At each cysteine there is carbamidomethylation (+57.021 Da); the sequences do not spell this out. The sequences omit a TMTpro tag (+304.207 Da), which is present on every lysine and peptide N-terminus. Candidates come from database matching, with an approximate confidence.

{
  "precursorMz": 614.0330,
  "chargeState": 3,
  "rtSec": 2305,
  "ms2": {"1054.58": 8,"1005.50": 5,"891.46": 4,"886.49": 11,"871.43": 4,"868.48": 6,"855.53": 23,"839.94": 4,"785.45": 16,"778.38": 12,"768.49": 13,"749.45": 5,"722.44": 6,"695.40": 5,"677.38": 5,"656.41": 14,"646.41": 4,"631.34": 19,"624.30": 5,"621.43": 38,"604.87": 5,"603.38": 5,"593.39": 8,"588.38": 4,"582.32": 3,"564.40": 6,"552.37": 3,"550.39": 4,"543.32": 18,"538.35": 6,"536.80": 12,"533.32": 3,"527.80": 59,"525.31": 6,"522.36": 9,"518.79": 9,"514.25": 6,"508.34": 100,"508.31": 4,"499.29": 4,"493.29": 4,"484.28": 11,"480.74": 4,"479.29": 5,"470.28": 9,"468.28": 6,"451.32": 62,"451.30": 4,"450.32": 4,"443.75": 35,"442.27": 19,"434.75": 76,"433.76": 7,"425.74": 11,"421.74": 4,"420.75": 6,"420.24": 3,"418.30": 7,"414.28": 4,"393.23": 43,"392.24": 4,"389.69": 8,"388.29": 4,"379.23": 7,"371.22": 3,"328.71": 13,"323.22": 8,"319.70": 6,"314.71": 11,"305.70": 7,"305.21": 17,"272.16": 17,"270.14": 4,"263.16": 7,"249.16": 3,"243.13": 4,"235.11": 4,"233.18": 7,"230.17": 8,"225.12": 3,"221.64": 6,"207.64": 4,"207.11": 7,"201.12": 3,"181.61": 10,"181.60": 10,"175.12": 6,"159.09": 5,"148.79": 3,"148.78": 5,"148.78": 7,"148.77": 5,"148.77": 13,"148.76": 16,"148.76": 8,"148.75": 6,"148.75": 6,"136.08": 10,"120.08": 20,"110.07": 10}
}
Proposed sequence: HTLETVSFLGK [very high, 99%]
PTMs: only the fixed ones; Molecular formula: C72[13C]14H140N16[15N]4O23; Calculated monoisotopic mass: 1839.0751 Da; Bond coverage: 10 of 10; Protein match: Nestin (Nes, Q6P5H2); Location: 626-636; Order taken from the database: none
Ions assigned:
508.34	y2
434.75	b5-H2O^2
451.32	y1
527.80	b7-H2O^2
393.23	b4^2
621.43	y3
443.75	b5^2
855.53	y5
120.08	immonium F
442.27	b1
543.32	b2
305.21	intact tag
272.16	b2^2
785.45	b4
656.41	b3
768.49	y4
328.71	b3^2
536.80	b7^2
484.28	b6-H2O^2
886.49	b5
110.07	immonium H
1054.58	b7-H2O
263.16	b2-H2O^2
207.11	internal-SF-CO
868.48	b5-H2O
319.70	b3-H2O^2
525.31	b2-H2O
221.64	b1^2
235.11	internal-SF
414.28	a1
243.13	internal-LE
493.29	b6^2
201.12	internal-TV
225.12	internal-LE-H2O

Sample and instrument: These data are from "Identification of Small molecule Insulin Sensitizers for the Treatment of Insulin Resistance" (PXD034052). Organism of origin: Mus musculus. Sample details: multiplex: pooled TMTpro-16plex channels of mixed experimental conditions. Protein cleavage by trypsin. Tandem mass spectra were obtained on Orbitrap Eclipse by means of HCD fragmentation.